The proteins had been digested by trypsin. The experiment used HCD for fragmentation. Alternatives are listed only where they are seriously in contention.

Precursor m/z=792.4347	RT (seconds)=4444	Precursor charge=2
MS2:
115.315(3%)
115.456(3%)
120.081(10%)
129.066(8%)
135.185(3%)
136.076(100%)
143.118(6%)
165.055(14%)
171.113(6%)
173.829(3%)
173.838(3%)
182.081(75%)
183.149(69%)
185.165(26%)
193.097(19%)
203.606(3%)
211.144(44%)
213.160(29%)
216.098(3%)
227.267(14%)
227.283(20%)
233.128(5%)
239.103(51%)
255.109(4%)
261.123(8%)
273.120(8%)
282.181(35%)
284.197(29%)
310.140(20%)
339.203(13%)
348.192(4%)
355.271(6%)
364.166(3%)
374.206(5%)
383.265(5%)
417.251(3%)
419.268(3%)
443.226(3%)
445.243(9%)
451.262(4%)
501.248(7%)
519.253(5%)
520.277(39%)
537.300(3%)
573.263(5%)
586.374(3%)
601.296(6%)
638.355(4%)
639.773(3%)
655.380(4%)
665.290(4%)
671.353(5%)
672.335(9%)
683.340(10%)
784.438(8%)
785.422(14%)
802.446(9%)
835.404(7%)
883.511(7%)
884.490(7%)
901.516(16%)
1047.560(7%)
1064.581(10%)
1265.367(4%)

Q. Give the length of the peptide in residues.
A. Residues: 15.

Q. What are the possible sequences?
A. LVAVGNTFVYPIAGY
Probability: 90%
Lower-ranked matches: none found

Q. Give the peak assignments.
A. imm F 120.081, int AG 129.066, imm Y 136.076, int VA-CO 143.118, int VA 171.113, y1+ 182.081, int PI-CO 183.149, a2+ 185.165, int PI 211.144, b2+ 213.160, int NT 216.098, int YP-CO 233.128, y2+ 239.103, int GNT-H2O 255.109, int YP 261.123, int GNT 273.120, int PIA 282.181, b3+ 284.197, y3+ 310.140, int PIAG 339.203, int TFV 348.192, a4+ 355.271, int YPI 374.206, b4+ 383.265, int YPIA 445.243, y5+ 520.277, b6-NH3+ 537.300, b7-NH3+ 638.355, b7+ 655.380, y6+ 683.340, b8-H2O+ 784.438, b8-NH3+ 785.422, b8+ 802.446, b9-H2O+ 883.511, b9-NH3+ 884.490, b9+ 901.516, b10-NH3+ 1047.560, b10+ 1064.581